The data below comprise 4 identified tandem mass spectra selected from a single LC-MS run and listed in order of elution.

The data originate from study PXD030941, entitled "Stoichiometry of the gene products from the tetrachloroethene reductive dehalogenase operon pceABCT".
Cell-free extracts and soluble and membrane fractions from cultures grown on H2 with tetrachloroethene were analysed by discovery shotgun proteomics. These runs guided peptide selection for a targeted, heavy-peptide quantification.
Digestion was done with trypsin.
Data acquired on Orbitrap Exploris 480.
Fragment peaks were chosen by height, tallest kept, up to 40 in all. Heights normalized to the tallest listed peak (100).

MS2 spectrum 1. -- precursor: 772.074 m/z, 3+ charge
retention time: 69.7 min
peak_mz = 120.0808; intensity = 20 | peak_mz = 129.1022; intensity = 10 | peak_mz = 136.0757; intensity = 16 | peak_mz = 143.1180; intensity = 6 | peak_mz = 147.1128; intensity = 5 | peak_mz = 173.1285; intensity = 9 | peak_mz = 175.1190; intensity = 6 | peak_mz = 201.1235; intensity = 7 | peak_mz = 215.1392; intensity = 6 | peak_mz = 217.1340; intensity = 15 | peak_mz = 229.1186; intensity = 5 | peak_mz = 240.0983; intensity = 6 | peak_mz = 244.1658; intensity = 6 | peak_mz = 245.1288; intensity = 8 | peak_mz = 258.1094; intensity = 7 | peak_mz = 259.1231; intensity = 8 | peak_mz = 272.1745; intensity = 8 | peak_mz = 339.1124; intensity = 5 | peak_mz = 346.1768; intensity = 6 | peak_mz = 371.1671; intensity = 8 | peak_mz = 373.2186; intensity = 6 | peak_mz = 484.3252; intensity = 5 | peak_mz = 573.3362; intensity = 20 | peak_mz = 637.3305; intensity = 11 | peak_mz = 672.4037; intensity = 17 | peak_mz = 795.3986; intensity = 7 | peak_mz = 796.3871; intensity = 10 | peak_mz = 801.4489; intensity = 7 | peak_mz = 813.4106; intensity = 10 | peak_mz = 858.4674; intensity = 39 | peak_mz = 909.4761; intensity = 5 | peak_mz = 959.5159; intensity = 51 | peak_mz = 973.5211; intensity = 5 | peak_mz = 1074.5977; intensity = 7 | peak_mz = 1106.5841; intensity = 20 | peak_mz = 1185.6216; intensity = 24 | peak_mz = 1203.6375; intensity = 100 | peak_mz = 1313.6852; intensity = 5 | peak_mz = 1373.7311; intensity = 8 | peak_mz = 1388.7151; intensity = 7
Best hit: EQIGNLTGIGQPFTGEVSLTPR
Probability correct: 0.99
Theoretical neutral mass: 2313.1965 Da
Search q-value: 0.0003
Annotation:
peak_mz = 120.0808; intensity = 20; annotation = immonium F | peak_mz = 129.1022; intensity = 10; annotation = none | peak_mz = 136.0757; intensity = 16; annotation = none | peak_mz = 143.1180; intensity = 6; annotation = none | peak_mz = 147.1128; intensity = 5; annotation = none | peak_mz = 173.1285; intensity = 9; annotation = int. SL-CO | peak_mz = 175.1190; intensity = 6; annotation = y1 | peak_mz = 201.1235; intensity = 7; annotation = int. SL | peak_mz = 215.1392; intensity = 6; annotation = int. LT | peak_mz = 217.1340; intensity = 15; annotation = int. PF-CO | peak_mz = 229.1186; intensity = 5; annotation = int. EV | peak_mz = 240.0983; intensity = 6; annotation = b2-H2O | peak_mz = 244.1658; intensity = 6; annotation = none | peak_mz = 245.1288; intensity = 8; annotation = int. PF | peak_mz = 258.1094; intensity = 7; annotation = b2 | peak_mz = 259.1231; intensity = 8; annotation = none | peak_mz = 272.1745; intensity = 8; annotation = y2 | peak_mz = 339.1124; intensity = 5; annotation = none | peak_mz = 346.1768; intensity = 6; annotation = int. PFT | peak_mz = 371.1671; intensity = 8; annotation = none | peak_mz = 373.2186; intensity = 6; annotation = y3 | peak_mz = 484.3252; intensity = 5; annotation = none | peak_mz = 573.3362; intensity = 20; annotation = y5 | peak_mz = 637.3305; intensity = 11; annotation = b6-H2O | peak_mz = 672.4037; intensity = 17; annotation = y6 | peak_mz = 795.3986; intensity = 7; annotation = b8-H2O | peak_mz = 796.3871; intensity = 10; annotation = b8-NH3 | peak_mz = 801.4489; intensity = 7; annotation = y7 | peak_mz = 813.4106; intensity = 10; annotation = b8 | peak_mz = 858.4674; intensity = 39; annotation = y8 | peak_mz = 909.4761; intensity = 5; annotation = b9-NH3 | peak_mz = 959.5159; intensity = 51; annotation = y9 | peak_mz = 973.5211; intensity = 5; annotation = none | peak_mz = 1074.5977; intensity = 7; annotation = none | peak_mz = 1106.5841; intensity = 20; annotation = y10 | peak_mz = 1185.6216; intensity = 24; annotation = y11-H2O | peak_mz = 1203.6375; intensity = 100; annotation = y11 | peak_mz = 1313.6852; intensity = 5; annotation = y12-H2O | peak_mz = 1373.7311; intensity = 8; annotation = none | peak_mz = 1388.7151; intensity = 7; annotation = y13

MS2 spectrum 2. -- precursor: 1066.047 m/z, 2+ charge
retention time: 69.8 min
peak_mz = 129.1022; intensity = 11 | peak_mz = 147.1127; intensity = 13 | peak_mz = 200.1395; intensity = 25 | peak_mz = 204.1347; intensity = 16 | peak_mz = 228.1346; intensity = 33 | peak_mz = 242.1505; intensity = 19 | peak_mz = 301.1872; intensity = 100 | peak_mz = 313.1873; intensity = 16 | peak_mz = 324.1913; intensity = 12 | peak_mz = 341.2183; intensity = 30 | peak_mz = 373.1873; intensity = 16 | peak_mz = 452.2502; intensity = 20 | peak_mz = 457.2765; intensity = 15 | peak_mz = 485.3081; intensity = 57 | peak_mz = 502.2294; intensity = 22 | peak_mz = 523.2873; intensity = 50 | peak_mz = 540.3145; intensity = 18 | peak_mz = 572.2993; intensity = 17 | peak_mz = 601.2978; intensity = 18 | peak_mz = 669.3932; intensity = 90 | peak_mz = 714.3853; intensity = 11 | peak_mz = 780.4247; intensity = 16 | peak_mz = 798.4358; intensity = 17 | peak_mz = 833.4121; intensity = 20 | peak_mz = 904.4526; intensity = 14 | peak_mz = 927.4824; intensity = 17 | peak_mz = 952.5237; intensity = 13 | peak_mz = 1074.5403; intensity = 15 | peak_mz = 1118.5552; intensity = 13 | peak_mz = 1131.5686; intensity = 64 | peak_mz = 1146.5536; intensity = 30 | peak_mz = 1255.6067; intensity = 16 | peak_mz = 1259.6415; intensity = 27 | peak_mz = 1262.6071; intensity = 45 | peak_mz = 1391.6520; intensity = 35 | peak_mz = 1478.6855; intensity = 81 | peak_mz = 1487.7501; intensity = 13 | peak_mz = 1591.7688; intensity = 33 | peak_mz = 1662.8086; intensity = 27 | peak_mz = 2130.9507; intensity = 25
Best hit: QVLQALSEMGFEEPSPIQK
Probability correct: 0.90
Theoretical neutral mass: 2130.0667 Da
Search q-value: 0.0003
Annotation:
peak_mz = 129.1022; intensity = 11; annotation = y1-H2O | peak_mz = 147.1127; intensity = 13; annotation = y1 | peak_mz = 200.1395; intensity = 25; annotation = a2 | peak_mz = 204.1347; intensity = 16; annotation = none | peak_mz = 228.1346; intensity = 33; annotation = b2 | peak_mz = 242.1505; intensity = 19; annotation = int. LQ | peak_mz = 301.1872; intensity = 100; annotation = none | peak_mz = 313.1873; intensity = 16; annotation = int. LQA | peak_mz = 324.1913; intensity = 12; annotation = b3-NH3 | peak_mz = 341.2183; intensity = 30; annotation = b3 | peak_mz = 373.1873; intensity = 16; annotation = none | peak_mz = 452.2502; intensity = 20; annotation = b4-NH3 | peak_mz = 457.2765; intensity = 15; annotation = none | peak_mz = 485.3081; intensity = 57; annotation = y4 | peak_mz = 502.2294; intensity = 22; annotation = none | peak_mz = 523.2873; intensity = 50; annotation = b5-NH3 | peak_mz = 540.3145; intensity = 18; annotation = b5 | peak_mz = 572.2993; intensity = 17; annotation = none | peak_mz = 601.2978; intensity = 18; annotation = none | peak_mz = 669.3932; intensity = 90; annotation = y6 | peak_mz = 714.3853; intensity = 11; annotation = none | peak_mz = 780.4247; intensity = 16; annotation = y7-H2O | peak_mz = 798.4358; intensity = 17; annotation = y7 | peak_mz = 833.4121; intensity = 20; annotation = none | peak_mz = 904.4526; intensity = 14; annotation = none | peak_mz = 927.4824; intensity = 17; annotation = y8 | peak_mz = 952.5237; intensity = 13; annotation = none | peak_mz = 1074.5403; intensity = 15; annotation = y9 | peak_mz = 1118.5552; intensity = 13; annotation = none | peak_mz = 1131.5686; intensity = 64; annotation = y10 | peak_mz = 1146.5536; intensity = 30; annotation = none | peak_mz = 1255.6067; intensity = 16; annotation = none | peak_mz = 1259.6415; intensity = 27; annotation = none | peak_mz = 1262.6071; intensity = 45; annotation = y11 | peak_mz = 1391.6520; intensity = 35; annotation = y12 | peak_mz = 1478.6855; intensity = 81; annotation = y13 | peak_mz = 1487.7501; intensity = 13; annotation = none | peak_mz = 1591.7688; intensity = 33; annotation = y14 | peak_mz = 1662.8086; intensity = 27; annotation = y15 | peak_mz = 2130.9507; intensity = 25; annotation = none

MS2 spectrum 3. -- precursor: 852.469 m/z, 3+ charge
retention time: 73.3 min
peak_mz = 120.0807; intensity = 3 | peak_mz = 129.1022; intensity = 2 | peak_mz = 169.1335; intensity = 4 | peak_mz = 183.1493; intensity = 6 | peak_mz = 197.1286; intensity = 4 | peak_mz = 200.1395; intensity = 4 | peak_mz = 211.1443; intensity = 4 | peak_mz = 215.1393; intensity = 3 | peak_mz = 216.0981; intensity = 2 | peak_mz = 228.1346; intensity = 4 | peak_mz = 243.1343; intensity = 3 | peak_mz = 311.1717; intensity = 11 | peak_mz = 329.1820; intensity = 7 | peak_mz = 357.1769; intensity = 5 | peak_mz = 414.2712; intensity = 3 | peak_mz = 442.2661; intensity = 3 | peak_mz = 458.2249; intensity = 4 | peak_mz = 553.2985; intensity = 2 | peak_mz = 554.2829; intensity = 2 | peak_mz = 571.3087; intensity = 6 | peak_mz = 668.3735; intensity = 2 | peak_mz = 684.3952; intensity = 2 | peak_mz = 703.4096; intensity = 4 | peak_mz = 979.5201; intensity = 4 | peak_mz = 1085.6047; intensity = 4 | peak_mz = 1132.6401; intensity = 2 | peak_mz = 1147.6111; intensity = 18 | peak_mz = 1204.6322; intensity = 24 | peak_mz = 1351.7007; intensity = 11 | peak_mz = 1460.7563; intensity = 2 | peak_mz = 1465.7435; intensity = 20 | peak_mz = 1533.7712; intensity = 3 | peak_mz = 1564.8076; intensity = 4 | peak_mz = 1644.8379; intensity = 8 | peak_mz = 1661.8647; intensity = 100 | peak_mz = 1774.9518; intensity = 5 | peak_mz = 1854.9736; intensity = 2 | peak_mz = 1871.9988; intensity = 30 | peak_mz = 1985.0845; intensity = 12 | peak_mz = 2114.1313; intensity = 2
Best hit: LTNIEIPIPVNFGPAFEGETIRK
Probability correct: 0.99
Theoretical neutral mass: 2554.3795 Da
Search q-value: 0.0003
Annotation:
peak_mz = 120.0807; intensity = 3; annotation = immonium F | peak_mz = 129.1022; intensity = 2; annotation = y1-H2O | peak_mz = 169.1335; intensity = 4; annotation = none | peak_mz = 183.1493; intensity = 6; annotation = int. IP-CO | peak_mz = 197.1286; intensity = 4; annotation = b2-H2O | peak_mz = 200.1395; intensity = 4; annotation = y3-NH3++ | peak_mz = 211.1443; intensity = 4; annotation = int. IP | peak_mz = 215.1393; intensity = 3; annotation = b2 | peak_mz = 216.0981; intensity = 2; annotation = int. TN | peak_mz = 228.1346; intensity = 4; annotation = int. NI | peak_mz = 243.1343; intensity = 3; annotation = int. IE | peak_mz = 311.1717; intensity = 11; annotation = b3-H2O | peak_mz = 329.1820; intensity = 7; annotation = b3 | peak_mz = 357.1769; intensity = 5; annotation = int. NIE | peak_mz = 414.2712; intensity = 3; annotation = a4 | peak_mz = 442.2661; intensity = 3; annotation = b4 | peak_mz = 458.2249; intensity = 4; annotation = int. TNIE | peak_mz = 553.2985; intensity = 2; annotation = b5-H2O | peak_mz = 554.2829; intensity = 2; annotation = b5-NH3 | peak_mz = 571.3087; intensity = 6; annotation = b5 | peak_mz = 668.3735; intensity = 2; annotation = int. PIPVNF | peak_mz = 684.3952; intensity = 2; annotation = b6 | peak_mz = 703.4096; intensity = 4; annotation = y6 | peak_mz = 979.5201; intensity = 4; annotation = y8 | peak_mz = 1085.6047; intensity = 4; annotation = none | peak_mz = 1132.6401; intensity = 2; annotation = none | peak_mz = 1147.6111; intensity = 18; annotation = y10 | peak_mz = 1204.6322; intensity = 24; annotation = y11 | peak_mz = 1351.7007; intensity = 11; annotation = y12 | peak_mz = 1460.7563; intensity = 2; annotation = none | peak_mz = 1465.7435; intensity = 20; annotation = y13 | peak_mz = 1533.7712; intensity = 3; annotation = none | peak_mz = 1564.8076; intensity = 4; annotation = y14 | peak_mz = 1644.8379; intensity = 8; annotation = y15-NH3 | peak_mz = 1661.8647; intensity = 100; annotation = y15 | peak_mz = 1774.9518; intensity = 5; annotation = y16 | peak_mz = 1854.9736; intensity = 2; annotation = y17-NH3 | peak_mz = 1871.9988; intensity = 30; annotation = y17 | peak_mz = 1985.0845; intensity = 12; annotation = y18 | peak_mz = 2114.1313; intensity = 2; annotation = y19

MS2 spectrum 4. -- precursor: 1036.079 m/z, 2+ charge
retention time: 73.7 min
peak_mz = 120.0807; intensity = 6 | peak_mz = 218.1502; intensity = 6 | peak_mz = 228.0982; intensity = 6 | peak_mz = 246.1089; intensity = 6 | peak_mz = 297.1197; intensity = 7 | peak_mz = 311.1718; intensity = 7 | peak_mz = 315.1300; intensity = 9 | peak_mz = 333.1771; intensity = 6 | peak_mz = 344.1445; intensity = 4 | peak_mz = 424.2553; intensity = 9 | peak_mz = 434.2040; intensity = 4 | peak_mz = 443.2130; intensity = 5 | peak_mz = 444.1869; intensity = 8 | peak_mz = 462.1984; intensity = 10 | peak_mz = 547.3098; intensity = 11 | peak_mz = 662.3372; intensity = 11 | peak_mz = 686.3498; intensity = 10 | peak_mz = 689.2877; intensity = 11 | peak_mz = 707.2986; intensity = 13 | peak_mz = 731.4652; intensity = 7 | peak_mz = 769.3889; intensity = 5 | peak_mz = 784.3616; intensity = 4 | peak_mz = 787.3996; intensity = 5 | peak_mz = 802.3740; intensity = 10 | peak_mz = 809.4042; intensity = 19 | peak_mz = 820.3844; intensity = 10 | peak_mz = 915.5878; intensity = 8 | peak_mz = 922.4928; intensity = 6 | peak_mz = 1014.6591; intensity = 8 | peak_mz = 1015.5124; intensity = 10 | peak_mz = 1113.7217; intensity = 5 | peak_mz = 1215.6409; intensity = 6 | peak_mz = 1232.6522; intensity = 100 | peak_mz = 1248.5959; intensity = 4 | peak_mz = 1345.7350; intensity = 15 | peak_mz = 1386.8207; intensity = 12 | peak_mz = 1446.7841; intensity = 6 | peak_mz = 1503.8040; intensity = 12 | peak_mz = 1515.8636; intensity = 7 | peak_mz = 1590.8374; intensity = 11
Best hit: VIDDLEGSEVVALGTTVILK
Probability correct: 0.90
Theoretical neutral mass: 2070.1460 Da
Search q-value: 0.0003
Annotation:
peak_mz = 120.0807; intensity = 6; annotation = none | peak_mz = 218.1502; intensity = 6; annotation = none | peak_mz = 228.0982; intensity = 6; annotation = none | peak_mz = 246.1089; intensity = 6; annotation = none | peak_mz = 297.1197; intensity = 7; annotation = none | peak_mz = 311.1718; intensity = 7; annotation = none | peak_mz = 315.1300; intensity = 9; annotation = none | peak_mz = 333.1771; intensity = 6; annotation = none | peak_mz = 344.1445; intensity = 4; annotation = none | peak_mz = 424.2553; intensity = 9; annotation = none | peak_mz = 434.2040; intensity = 4; annotation = none | peak_mz = 443.2130; intensity = 5; annotation = b4 | peak_mz = 444.1869; intensity = 8; annotation = none | peak_mz = 462.1984; intensity = 10; annotation = none | peak_mz = 547.3098; intensity = 11; annotation = none | peak_mz = 662.3372; intensity = 11; annotation = none | peak_mz = 686.3498; intensity = 10; annotation = none | peak_mz = 689.2877; intensity = 11; annotation = none | peak_mz = 707.2986; intensity = 13; annotation = none | peak_mz = 731.4652; intensity = 7; annotation = y7 | peak_mz = 769.3889; intensity = 5; annotation = none | peak_mz = 784.3616; intensity = 4; annotation = none | peak_mz = 787.3996; intensity = 5; annotation = none | peak_mz = 802.3740; intensity = 10; annotation = none | peak_mz = 809.4042; intensity = 19; annotation = none | peak_mz = 820.3844; intensity = 10; annotation = none | peak_mz = 915.5878; intensity = 8; annotation = y9 | peak_mz = 922.4928; intensity = 6; annotation = none | peak_mz = 1014.6591; intensity = 8; annotation = y10 | peak_mz = 1015.5124; intensity = 10; annotation = none | peak_mz = 1113.7217; intensity = 5; annotation = y11 | peak_mz = 1215.6409; intensity = 6; annotation = none | peak_mz = 1232.6522; intensity = 100; annotation = none | peak_mz = 1248.5959; intensity = 4; annotation = none | peak_mz = 1345.7350; intensity = 15; annotation = none | peak_mz = 1386.8207; intensity = 12; annotation = y14 | peak_mz = 1446.7841; intensity = 6; annotation = none | peak_mz = 1503.8040; intensity = 12; annotation = none | peak_mz = 1515.8636; intensity = 7; annotation = y15 | peak_mz = 1590.8374; intensity = 11; annotation = none
Further peaks fit a co-eluting peptide: SGTSFSGTLPVNIFDTIDAK, 2+, precursor 1035.52. Ions: y2 218.1502, b3 246.1089, y3 333.1771, y5 547.3098, y6 662.3372, y7 809.4042, y8 922.4928, y11 1232.6522, y12 1345.7350, y13 1446.7841, y14 1503.8040, y15 1590.8374